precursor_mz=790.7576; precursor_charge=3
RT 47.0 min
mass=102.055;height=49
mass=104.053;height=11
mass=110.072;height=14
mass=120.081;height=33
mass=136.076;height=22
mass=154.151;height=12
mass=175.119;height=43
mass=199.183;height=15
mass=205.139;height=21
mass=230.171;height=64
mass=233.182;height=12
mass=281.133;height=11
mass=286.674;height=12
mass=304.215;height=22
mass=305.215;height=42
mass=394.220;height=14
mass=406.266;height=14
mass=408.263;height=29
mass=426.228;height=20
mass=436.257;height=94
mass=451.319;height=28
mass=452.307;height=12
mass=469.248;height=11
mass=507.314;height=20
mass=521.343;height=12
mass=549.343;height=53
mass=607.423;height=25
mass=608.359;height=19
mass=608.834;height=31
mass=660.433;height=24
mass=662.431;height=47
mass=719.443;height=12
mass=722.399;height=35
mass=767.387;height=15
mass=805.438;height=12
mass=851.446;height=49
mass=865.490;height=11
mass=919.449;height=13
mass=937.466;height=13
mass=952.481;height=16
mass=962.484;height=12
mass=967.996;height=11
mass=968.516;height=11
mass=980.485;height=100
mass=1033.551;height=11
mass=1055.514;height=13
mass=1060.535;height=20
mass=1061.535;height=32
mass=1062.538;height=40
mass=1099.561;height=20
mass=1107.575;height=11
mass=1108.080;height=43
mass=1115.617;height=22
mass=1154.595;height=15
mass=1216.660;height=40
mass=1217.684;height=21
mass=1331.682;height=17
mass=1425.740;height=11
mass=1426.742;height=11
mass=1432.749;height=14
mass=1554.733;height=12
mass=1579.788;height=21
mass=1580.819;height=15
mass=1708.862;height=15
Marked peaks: {"175.119": "y1", "607.423": "y2", "304.215": "y2++", "865.490": "y4", "1115.617": "y6", "1216.660": "y7", "608.834": "y7++", "1331.682": "y8", "1432.749": "y9", "1579.788": "y10", "1708.862": "y11", "967.996": "y13++", "436.257": "b1", "549.343": "b2", "662.431": "b3", "1154.595": "b7", "719.443": "y3-NH3", "408.263": "a1", "521.343": "a2", "102.055": "immonium E", "104.053": "immonium M", "120.081": "immonium F", "136.076": "immonium Y", "305.215": "intact tag"}
Proposed sequence: [TMTpro]-MLLEFTDTSYEEK[TMTpro]R (confidence 99%)
Modified residues: a TMTpro tag on the N-terminus and a TMTpro tag on K13; Source protein: Glutathione S-transferase Mu 5 (Gstm5, P48774); Taxon: Mus musculus; Neutral mass: 2369.251 Da; Order not fixed by the main ion series: S9-Y10

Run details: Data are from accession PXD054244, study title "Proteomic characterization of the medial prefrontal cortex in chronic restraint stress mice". Biological source: Mus musculus. Experimental condition: material: medial prefrontal cortex. The peptides come from proteins digested with trypsin. Source instrument: Orbitrap Fusion Lumos.